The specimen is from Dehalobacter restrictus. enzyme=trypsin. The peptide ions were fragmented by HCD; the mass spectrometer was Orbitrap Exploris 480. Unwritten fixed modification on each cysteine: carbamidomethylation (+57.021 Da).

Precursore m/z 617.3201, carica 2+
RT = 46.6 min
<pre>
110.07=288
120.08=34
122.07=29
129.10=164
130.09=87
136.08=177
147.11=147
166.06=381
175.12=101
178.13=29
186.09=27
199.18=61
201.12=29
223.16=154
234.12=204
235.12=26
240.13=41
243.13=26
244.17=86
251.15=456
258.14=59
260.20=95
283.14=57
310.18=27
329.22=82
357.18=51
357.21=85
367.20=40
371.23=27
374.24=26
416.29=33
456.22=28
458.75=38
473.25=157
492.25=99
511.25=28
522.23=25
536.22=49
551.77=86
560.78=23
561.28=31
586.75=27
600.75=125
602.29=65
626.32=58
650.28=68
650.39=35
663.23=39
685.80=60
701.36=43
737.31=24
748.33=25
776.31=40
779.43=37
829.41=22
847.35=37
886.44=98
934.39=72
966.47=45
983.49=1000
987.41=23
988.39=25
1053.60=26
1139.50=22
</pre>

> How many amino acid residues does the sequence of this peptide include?
11 amino acid residues.

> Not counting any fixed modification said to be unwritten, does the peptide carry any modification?
The answer is no.

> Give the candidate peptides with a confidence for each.
IHPGQVEPSNR
Estimated confidence: 99%
Competing matches: nothing close

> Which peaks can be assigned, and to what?
m/z 110.07: H immonium
m/z 175.12: y1
m/z 186.09: GQ internal
m/z 223.16: a2
m/z 235.12: HP internal
m/z 251.15: b2
m/z 283.14: PGQ internal
m/z 357.18: QVE internal
m/z 456.22: y4-NH3
m/z 473.25: y4
m/z 492.25: y9 2+
m/z 511.25: PGQVE internal
m/z 551.77: y10-H2O 2+
m/z 560.78: y10 2+
m/z 561.28: y10 2+ isotope
m/z 602.29: y5
m/z 701.36: y6
m/z 829.41: y7
m/z 886.44: y8
m/z 966.47: y9-NH3
m/z 983.49: y9